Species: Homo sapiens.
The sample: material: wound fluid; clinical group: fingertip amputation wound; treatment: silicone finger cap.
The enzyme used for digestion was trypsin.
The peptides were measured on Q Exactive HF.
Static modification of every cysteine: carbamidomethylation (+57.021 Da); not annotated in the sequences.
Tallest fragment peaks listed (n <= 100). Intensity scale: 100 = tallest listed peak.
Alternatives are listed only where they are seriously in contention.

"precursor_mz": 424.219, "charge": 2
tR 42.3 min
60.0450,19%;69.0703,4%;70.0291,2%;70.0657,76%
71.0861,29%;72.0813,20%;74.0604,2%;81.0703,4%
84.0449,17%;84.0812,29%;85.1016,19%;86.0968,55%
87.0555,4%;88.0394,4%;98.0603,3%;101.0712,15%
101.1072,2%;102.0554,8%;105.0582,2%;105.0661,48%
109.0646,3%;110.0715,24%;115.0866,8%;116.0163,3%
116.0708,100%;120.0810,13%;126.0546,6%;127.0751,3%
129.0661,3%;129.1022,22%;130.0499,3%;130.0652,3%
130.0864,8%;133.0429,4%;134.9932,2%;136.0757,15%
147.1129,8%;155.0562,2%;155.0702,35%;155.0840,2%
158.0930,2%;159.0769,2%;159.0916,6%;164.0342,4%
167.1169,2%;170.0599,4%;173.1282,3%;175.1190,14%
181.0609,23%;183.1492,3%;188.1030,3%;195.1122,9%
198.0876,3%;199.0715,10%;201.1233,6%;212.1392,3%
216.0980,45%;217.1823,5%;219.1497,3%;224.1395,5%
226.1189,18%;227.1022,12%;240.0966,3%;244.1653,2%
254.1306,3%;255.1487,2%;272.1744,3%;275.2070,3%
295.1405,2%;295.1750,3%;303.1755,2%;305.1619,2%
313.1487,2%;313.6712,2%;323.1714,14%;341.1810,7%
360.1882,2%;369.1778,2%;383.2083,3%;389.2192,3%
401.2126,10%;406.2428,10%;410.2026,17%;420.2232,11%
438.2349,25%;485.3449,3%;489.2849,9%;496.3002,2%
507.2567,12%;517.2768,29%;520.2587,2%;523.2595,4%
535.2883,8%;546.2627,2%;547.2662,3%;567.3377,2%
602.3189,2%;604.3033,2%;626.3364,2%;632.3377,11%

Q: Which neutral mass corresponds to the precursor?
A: By the relation M = (m/z − 1.00728) × 2, M is 846.423 Da.

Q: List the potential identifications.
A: SQPPPPQP
Reliability: 99%

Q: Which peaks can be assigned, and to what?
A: 116.0708 = y1, 341.1810 = y3, 438.2349 = y4, 535.2883 = y5, 632.3377 = y6, 216.0980 = b2, 313.1487 = b3, 410.2026 = b4, 507.2567 = b5, 604.3033 = b6, 98.0603 = y1-H2O, 226.1189 = y2-H2O, 227.1022 = y2-NH3, 323.1714 = y3-H2O, 420.2232 = y4-H2O, 198.0876 = b2-H2O, 199.0715 = b2-NH3, 295.1405 = b3-H2O, 60.0450 = a1, 188.1030 = a2, 389.2192 = internal-PPPP, 517.2768 = internal-PPPPQ, 70.0657 = imm. P, 84.0449 = imm. Q-NH3, 101.0712 = imm. Q

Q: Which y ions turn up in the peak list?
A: y1, y3, y4, y5 and y6.

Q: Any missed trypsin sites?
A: No missed sites.